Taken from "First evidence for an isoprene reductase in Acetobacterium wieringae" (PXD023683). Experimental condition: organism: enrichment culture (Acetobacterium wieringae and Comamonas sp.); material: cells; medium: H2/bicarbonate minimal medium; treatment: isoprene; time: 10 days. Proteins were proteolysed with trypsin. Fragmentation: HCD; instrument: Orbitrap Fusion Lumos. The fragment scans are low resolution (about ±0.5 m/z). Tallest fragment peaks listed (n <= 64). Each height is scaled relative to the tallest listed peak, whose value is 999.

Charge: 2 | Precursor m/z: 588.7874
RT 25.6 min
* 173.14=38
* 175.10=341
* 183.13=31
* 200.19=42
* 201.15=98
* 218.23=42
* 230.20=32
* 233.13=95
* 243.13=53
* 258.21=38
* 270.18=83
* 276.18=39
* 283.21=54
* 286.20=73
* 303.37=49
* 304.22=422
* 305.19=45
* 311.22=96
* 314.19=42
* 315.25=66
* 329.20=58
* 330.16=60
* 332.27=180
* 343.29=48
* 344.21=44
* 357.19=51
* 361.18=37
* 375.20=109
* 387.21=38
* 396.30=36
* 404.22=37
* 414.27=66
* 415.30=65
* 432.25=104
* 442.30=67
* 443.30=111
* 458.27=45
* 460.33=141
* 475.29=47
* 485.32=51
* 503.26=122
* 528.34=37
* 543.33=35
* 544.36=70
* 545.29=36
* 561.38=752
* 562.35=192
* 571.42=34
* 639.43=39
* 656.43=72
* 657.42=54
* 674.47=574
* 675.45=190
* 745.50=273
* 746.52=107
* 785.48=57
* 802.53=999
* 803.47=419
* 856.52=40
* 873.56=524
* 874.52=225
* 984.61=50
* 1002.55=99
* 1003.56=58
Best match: ACEAGAITQNAK
Assignment confidence: 0.99
Mods: none | Formula: C47H81N15O18S | Theoretical neutral mass: 1175.5605 Da | Intensity explained: 84% | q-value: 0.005 | Neutral mass: 1175.560 Da | Order taken from the database: A1-C2, A11-K12
Ion assignments: y2 218.23; y3 332.27; y4 460.33; y5 561.38; y6 674.47; y7 745.50; y8 802.53; y9 873.56; y10 1002.55; b2 175.10; b3 304.22; b4 375.20; b5 432.25; b6 503.26; y2-H2O 200.19; y2-NH3 201.15; y3-H2O 314.19; y3-NH3 315.25; y4-H2O 442.30; y4-NH3 443.30; y5-H2O 543.33; y6-H2O 656.43; y8-NH3 785.48; y9-NH3 856.52; y10-H2O 984.61; b3-H2O 286.20; b4-H2O 357.19; b5-H2O 414.27; b6-H2O 485.32; a3 276.18; a5 404.22; a6 475.29; y5 isotope 562.35; y6 isotope 675.45; y7 isotope 746.52; y8 isotope 803.47; y9 isotope 874.52; y10 isotope 1003.56